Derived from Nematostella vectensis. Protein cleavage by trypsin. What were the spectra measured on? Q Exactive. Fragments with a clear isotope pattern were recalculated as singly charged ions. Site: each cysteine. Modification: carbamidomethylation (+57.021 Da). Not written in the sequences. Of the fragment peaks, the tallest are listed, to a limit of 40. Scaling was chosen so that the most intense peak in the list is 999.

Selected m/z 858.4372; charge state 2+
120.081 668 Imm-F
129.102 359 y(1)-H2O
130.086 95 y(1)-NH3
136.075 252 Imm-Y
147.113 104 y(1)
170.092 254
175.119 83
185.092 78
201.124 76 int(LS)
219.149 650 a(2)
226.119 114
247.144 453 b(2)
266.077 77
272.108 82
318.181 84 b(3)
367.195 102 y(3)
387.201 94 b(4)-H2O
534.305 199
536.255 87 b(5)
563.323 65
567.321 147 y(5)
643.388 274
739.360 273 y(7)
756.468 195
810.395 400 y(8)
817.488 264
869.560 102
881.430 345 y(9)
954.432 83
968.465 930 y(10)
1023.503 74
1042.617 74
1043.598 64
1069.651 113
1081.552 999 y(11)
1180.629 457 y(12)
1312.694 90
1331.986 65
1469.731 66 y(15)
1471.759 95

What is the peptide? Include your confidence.
1. FVASMVLSAAGDSLGYK	confident, 99%

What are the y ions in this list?
y1, y3, y5, y7, y8, y9, y10, y11, y12 and y15.